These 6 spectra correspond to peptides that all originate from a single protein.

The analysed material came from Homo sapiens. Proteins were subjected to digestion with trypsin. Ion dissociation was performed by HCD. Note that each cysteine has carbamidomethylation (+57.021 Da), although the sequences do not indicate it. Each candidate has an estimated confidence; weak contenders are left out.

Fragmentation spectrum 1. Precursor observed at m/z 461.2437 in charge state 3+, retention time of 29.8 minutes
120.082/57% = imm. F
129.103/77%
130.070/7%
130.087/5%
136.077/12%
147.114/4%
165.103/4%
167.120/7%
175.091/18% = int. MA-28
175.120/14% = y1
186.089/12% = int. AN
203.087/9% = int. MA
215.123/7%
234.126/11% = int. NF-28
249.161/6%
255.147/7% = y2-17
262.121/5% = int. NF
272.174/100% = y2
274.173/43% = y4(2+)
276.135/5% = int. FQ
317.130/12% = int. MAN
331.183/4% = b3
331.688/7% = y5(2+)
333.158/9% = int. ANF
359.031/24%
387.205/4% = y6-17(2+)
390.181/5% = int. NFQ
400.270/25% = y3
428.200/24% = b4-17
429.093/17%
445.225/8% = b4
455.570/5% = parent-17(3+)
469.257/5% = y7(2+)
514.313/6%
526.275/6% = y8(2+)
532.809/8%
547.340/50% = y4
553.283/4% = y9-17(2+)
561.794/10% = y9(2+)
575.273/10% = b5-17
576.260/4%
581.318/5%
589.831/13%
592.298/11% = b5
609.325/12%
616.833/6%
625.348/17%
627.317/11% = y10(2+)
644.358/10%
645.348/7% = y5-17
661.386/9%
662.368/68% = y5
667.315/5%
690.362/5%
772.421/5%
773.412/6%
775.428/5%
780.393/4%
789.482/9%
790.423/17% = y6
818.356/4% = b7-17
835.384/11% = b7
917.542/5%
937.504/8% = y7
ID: KMANFQN[Deamidated]FKPR
P(correct): 99%

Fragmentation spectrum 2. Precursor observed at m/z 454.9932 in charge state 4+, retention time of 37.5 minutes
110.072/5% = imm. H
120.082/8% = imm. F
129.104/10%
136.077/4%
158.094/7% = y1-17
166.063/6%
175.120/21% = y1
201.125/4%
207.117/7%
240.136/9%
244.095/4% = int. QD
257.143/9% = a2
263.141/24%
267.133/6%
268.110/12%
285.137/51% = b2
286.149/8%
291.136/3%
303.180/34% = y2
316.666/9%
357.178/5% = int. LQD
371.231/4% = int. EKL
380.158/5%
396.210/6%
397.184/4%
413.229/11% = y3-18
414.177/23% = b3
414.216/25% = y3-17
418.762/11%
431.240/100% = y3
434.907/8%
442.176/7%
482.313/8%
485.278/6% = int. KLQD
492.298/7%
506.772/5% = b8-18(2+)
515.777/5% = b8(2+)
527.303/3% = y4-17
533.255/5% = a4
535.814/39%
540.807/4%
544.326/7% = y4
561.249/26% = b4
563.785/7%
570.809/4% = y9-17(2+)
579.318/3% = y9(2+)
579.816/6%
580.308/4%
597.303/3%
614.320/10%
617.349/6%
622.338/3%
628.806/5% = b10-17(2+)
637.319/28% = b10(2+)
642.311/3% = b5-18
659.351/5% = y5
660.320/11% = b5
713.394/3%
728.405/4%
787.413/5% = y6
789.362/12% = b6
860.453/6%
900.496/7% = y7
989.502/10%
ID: FHEFVEKLQDIQQR
P(correct): 99%

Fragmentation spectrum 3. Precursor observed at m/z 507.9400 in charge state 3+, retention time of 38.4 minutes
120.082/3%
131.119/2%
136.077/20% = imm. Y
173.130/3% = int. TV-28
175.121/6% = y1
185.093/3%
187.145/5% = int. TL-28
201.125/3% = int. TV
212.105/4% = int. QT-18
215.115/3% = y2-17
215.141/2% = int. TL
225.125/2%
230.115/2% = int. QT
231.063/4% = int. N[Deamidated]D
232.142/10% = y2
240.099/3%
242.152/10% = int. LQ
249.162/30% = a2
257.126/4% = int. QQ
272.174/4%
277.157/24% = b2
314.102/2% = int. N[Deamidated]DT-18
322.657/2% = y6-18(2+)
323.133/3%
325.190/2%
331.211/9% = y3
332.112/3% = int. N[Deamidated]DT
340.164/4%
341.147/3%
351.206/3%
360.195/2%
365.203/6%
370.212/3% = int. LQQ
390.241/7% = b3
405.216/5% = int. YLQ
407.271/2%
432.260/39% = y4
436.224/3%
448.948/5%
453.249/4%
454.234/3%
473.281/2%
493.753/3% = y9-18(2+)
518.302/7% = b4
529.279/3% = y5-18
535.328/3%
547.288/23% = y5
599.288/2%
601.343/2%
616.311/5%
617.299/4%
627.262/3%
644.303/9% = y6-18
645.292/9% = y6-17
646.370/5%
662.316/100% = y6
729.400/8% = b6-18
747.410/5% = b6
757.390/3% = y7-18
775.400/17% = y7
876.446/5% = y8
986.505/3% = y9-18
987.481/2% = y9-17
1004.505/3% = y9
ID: LYLQQTLN[Deamidated]DTVGR
P(correct): 99%

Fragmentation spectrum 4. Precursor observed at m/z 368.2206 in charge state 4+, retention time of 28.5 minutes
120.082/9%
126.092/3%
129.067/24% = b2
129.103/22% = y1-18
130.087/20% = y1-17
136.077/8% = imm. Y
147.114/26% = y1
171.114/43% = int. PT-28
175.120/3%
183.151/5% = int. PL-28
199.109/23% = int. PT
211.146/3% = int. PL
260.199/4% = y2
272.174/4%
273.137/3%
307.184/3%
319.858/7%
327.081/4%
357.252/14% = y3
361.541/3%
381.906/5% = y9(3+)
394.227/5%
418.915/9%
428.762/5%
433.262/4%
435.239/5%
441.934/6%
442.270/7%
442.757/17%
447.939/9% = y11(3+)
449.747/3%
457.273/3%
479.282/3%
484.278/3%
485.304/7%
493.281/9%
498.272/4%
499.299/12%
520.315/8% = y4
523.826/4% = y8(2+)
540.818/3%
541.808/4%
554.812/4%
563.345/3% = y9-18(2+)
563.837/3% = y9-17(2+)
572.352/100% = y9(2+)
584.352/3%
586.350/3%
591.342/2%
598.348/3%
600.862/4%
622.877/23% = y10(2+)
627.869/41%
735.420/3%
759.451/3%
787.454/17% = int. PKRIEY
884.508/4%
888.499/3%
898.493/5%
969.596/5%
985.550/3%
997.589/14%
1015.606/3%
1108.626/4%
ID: GAPTPKRIEYPLK
P(correct): 99%

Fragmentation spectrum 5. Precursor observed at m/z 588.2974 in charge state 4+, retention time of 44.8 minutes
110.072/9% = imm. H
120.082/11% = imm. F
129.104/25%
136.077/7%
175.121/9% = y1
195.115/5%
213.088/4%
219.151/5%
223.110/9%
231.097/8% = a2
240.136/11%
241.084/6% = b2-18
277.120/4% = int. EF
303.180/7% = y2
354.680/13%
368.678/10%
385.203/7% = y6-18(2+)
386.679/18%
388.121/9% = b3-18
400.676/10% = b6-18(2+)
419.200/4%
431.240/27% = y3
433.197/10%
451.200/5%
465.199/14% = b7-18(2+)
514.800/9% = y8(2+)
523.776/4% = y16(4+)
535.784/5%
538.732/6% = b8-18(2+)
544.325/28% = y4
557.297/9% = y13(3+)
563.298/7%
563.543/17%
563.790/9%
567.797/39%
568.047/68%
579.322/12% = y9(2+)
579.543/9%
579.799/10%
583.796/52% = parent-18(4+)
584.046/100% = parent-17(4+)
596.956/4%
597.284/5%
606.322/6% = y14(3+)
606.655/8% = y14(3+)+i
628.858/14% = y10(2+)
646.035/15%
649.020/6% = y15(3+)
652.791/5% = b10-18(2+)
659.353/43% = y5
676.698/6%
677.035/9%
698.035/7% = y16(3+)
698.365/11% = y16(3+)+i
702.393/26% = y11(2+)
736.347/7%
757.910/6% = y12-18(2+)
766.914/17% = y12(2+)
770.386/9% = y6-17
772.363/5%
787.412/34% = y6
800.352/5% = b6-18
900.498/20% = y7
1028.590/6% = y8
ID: EEM[Oxidation]KFHEFVEKLQDIQQR
P(correct): 99%

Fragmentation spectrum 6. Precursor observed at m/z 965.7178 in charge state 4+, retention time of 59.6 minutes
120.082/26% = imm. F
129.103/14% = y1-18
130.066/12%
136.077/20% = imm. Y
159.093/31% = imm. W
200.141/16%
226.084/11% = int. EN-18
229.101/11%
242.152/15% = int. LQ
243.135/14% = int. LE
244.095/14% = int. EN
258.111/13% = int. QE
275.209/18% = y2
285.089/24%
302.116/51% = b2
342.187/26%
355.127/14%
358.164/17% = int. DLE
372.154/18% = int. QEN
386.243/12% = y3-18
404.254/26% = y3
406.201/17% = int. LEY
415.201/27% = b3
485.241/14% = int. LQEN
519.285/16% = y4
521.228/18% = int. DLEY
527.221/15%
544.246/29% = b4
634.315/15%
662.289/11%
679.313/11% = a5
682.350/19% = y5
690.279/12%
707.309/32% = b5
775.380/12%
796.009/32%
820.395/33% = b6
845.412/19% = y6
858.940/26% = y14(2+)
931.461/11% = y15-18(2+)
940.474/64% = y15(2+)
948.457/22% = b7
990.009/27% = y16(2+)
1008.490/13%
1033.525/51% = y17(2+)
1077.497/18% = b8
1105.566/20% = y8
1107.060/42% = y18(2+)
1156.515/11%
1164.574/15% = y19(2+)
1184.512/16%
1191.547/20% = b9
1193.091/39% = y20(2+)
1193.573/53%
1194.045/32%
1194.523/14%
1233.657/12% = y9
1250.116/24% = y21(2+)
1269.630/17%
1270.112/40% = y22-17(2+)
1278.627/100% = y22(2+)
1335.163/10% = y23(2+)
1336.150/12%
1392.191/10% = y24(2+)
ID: WDLEYLQENIGNGDFSVYSASTHKFLYYDEKK
P(correct): 99%

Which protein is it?
Hypoxia-inducible factor 1-alpha inhibitor (HIF1AN, Q9NWT6).

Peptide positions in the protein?
WDLEYLQENIGNGDFSVYSASTHKFLYYDEKK (76-107), KMANFQNFKPR (107-117), EEMKFHEFVEKLQDIQQR (121-138), FHEFVEKLQDIQQR (125-138), LYLQQTLNDTVGR (144-156), GAPTPKRIEYPLK (299-311).

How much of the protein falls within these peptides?
The coverage comes to 86 of 349 residues, or 25%.